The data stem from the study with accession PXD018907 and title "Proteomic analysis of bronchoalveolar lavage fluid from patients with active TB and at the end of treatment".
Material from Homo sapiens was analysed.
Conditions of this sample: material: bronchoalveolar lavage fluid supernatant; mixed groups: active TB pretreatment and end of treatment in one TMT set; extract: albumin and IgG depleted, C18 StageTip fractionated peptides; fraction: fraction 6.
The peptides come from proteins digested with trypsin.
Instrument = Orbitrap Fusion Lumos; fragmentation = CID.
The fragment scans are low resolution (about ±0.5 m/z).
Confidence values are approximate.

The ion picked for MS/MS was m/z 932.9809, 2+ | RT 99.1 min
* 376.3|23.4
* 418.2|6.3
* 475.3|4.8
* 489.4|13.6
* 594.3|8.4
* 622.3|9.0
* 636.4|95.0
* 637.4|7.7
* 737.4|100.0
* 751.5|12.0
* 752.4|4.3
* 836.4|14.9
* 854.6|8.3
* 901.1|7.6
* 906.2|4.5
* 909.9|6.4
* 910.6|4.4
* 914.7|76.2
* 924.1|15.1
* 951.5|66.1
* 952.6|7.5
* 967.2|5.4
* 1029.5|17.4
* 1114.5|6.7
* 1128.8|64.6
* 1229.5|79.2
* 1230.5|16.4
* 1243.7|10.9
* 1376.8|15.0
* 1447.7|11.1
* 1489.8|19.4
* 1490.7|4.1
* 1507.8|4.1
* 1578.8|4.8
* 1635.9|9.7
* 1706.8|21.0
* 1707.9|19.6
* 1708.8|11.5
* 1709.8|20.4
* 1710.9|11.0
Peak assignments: 376.3 is y1; 418.2 is b2; 475.3 is b3; 489.4 is y2; 594.3 is a4; 622.3 is b4; 636.4 is y3; 637.4 is y3 iso1; 737.4 is b5; 751.5 is y4; 752.4 is y4 iso1; 836.4 is b6; 914.7 is y5; 924.1 is precursor-H2O²⁺; 951.5 is b7; 952.6 is b7 iso1; 1029.5 is y6; 1114.5 is b8; 1128.8 is y7; 1229.5 is b9; 1230.5 is b9 iso1; 1243.7 is y8; 1376.8 is b10; 1447.7 is y10; 1489.8 is b11; 1490.7 is b11 iso1; 1578.8 is y11
Peptide candidates:
1. (tmt)-GMGFDVDYDFLK(tmt) - very strong
Modifications: a TMT 6/10/11-plex tag on the N-terminus and a TMT 6/10/11-plex tag on K12 | Theoretical neutral mass: 1863.9483 Da | Error: -0.5 ppm | Share of listed intensity explained: 84% | Protein: Inter-alpha-trypsin inhibitor heavy chain H2 (ITIH2, P19823) | Residues: 452-463 | Taxon: Homo sapiens | Measured neutral mass: 1863.947 Da | Cleavage: one end was not made by the enzyme | Stretches of unproven order: none